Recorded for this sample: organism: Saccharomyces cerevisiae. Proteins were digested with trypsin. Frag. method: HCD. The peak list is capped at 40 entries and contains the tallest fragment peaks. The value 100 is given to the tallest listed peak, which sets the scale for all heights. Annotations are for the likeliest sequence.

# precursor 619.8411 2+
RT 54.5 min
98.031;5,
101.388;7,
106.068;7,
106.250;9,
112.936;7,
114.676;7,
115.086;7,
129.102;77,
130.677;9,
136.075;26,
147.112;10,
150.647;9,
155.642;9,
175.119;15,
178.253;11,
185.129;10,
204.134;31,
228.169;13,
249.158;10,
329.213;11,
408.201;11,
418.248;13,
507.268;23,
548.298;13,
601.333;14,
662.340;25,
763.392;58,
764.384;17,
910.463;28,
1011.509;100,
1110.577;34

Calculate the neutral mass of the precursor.
With 1.00728 as the proton mass, (m/z − 1.00728) × 2 = 1237.668 Da.

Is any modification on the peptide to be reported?
No, there is none to report.

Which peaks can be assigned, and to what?
147.112 = y1 +K, 204.134 = y2 +G, 662.340 = y7, 763.392 = y8 +T, 910.463 = y9 +F, 1011.509 = y10 +T, 1110.577 = y11 +V, 228.169 = b2 +KV, 329.213 = b3 +T, 129.102 = y1-H2O

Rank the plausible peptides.
  KVTFTGSTNVGK	99%

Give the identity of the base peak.
The peak at m/z 1011.509 comes from y10, that is, the last 10 residues (TFTGSTNVGK), charge 1+.

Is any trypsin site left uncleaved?
1: after K1.

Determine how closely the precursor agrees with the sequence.
The m/z should be 619.8406 in theory, so the error is +0.8 ppm.

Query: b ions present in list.
b2 and b3.